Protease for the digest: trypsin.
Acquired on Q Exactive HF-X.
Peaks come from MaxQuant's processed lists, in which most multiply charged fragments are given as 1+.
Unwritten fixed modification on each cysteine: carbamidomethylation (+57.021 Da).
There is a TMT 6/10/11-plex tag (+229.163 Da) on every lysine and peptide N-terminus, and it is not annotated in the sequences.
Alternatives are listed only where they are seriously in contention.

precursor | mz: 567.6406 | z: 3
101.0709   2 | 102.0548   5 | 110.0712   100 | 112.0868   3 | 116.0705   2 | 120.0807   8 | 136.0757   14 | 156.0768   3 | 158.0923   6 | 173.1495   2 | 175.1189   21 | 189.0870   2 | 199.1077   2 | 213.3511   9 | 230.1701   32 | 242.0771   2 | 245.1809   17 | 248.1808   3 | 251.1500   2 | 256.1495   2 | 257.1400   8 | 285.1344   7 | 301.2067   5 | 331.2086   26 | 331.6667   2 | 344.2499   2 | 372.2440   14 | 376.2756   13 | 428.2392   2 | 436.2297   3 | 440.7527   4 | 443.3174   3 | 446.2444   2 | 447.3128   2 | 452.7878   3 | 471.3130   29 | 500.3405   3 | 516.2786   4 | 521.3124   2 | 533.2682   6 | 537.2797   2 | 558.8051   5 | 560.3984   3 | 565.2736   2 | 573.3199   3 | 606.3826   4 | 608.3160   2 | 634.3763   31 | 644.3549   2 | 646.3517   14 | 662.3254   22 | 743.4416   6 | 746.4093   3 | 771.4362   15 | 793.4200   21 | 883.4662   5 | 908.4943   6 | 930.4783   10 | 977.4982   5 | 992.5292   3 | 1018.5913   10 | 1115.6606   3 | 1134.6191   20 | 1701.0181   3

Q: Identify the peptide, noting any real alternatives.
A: AAVYHHFISDGVR
ID confidence: secure

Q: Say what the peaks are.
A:
| m/z | ion |
|---|---|
| 110.0712 | imm H |
| 230.1701 | tag ion |
| 634.3763 | b4 |
| 471.3130 | b3 |
| 331.2086 | y3 |
| 175.1189 | y1 |
| 793.4200 | y7 |
| 771.4362 | b5 |
| 646.3517 | y6 |
| 136.0757 | imm Y |
| 372.2440 | b2 |
| 930.4783 | y8 |
| 120.0807 | imm F |
| 257.1400 | internal-HF-CO |
| 285.1344 | internal-HF |
| 743.4416 | a5 |
| 533.2682 | y5 |
| 158.0923 | y1-NH3 |
| 908.4943 | b6 |
| 301.2067 | b1 |
| 606.3826 | a4 |
| 443.3174 | a3 |
| 112.0868 | imm R-NH3 |
| 344.2499 | a2 |